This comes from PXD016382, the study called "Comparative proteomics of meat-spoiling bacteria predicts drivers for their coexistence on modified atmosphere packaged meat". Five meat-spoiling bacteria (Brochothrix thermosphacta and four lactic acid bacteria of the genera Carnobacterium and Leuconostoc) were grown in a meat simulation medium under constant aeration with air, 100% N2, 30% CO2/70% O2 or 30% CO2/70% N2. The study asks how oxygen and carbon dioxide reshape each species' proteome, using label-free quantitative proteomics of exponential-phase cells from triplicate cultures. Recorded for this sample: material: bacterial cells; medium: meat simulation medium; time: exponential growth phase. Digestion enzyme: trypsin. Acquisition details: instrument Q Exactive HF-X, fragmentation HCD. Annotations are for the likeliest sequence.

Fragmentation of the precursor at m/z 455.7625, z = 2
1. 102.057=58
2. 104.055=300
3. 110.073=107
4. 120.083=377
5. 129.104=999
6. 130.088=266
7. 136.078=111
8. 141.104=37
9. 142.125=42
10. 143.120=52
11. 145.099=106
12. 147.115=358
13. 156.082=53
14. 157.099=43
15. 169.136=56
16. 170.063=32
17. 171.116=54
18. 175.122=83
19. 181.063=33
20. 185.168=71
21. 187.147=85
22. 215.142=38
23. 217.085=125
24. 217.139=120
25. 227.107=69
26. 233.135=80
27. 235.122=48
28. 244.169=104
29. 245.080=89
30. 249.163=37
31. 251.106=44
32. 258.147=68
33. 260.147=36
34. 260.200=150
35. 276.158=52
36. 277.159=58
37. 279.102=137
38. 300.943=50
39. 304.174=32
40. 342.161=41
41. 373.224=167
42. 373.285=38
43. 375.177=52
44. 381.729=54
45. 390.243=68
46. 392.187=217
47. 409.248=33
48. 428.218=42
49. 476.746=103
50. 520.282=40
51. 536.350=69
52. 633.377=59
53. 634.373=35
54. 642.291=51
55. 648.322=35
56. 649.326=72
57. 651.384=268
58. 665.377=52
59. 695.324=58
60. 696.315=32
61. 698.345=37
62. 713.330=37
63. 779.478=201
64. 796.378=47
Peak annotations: 147.115: y1 +K, 260.200: y2 +I, 373.285: y3 +L, 536.350: y4 +Y, 651.384: y5 +D, 779.478: y6 +K, 390.243: y6^2+, 260.147: b2 +MK, 375.177: b3 +D, 129.104: y1-H2O, 130.088: y1-NH3, 633.377: y5-H2O, 381.729: y6-NH3^2+, 392.187: DYL internal, 520.282: KDYL internal, 104.055: M immonium, 136.078: Y immonium
Putative IDs:
- MKDYLIK: 0.99
Mods: none; Theoretical neutral mass: 909.4994 Da; Error: +12.1 ppm; Matched intensity: 50%; Bonds covered: 6 of 6; Protein: 33 kDa chaperonin (hslO, A0A1D2KFB8); Organism: Brochothrix thermosphacta